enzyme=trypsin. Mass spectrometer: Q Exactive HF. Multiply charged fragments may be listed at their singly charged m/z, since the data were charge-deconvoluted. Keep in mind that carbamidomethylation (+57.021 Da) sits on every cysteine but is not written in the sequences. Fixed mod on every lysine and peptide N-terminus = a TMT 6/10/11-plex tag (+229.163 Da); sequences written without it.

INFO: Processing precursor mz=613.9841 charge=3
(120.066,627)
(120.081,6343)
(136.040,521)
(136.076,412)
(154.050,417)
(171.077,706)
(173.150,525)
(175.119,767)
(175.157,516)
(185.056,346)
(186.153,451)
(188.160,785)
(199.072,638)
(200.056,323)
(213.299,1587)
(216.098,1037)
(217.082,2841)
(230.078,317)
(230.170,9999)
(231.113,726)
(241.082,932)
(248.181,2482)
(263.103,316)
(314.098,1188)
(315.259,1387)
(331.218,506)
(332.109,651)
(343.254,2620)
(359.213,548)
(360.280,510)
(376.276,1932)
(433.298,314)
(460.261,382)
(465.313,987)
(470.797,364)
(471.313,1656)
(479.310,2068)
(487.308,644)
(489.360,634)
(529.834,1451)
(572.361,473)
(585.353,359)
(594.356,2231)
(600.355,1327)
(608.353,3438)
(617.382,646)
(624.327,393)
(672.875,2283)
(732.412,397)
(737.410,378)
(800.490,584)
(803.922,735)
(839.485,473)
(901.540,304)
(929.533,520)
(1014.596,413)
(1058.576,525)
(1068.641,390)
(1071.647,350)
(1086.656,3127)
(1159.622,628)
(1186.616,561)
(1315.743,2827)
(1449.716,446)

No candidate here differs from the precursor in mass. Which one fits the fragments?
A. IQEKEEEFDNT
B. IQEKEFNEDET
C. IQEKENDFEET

Chosen: A (IQEKEEEFDNT). In terms of matched b and y ions, the counts are 9 for A, 6 for B and 7 for C.

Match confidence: 99%
Matched peaks: y1 120.066, b1 343.254, b2 471.313, b3 600.355, b4++ 479.310, b5 1086.656, b6++ 608.353, b7++ 672.875, b9++ 803.922, y2-H2O 216.098, y2-NH3 217.082, y3-NH3 332.109, b4-NH3++ 470.797, b5-H2O 1068.641, b8-H2O++ 737.410, a1 315.259, a3 572.361, internal DN 230.078, internal FD 263.103, internal EK 487.308, imm F 120.081, whole tag 230.170